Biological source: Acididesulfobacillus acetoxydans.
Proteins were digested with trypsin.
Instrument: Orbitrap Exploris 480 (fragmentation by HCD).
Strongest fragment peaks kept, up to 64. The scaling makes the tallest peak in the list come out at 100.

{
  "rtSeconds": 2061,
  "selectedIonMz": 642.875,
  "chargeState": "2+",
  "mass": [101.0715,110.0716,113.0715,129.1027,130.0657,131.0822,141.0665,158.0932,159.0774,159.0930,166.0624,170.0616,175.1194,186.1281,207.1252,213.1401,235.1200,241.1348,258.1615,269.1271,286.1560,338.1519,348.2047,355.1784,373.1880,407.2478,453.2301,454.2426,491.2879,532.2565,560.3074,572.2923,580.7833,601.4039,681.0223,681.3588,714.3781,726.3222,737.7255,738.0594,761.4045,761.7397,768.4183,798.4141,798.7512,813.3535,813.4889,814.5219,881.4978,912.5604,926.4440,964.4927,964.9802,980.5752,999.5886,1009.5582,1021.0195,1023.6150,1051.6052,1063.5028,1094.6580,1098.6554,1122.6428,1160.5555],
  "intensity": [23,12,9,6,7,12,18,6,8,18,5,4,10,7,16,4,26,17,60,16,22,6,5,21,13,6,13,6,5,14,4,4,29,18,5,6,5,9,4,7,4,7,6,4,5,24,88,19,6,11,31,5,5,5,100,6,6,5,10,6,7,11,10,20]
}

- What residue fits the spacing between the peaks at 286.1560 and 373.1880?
  The interval measures 87.0320 and matches serine (S), residue mass 87.0320.

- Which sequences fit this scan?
  1. WVSVPDSLILR	almost certain

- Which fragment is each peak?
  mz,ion
158.0932,y1-NH3
159.0930,Imm-W
175.1194,y1
258.1615,a2
286.1560,b2
355.1784,b3-H2O
373.1880,b3
407.2478,y7(2+)
454.2426,b4-H2O
491.2879,y9-H2O(2+)
601.4039,y5
813.4889,y7
912.5604,y8
999.5886,y9
1098.6554,y10
Another precursor seems to contribute: GTQAAVLVDRFHIPHISTGDMFR [z=4] - b2 159.0774, y3 453.2301, y6 726.3222, y7 813.3535, y8 926.4440, y9 1063.5028, y10 1160.5555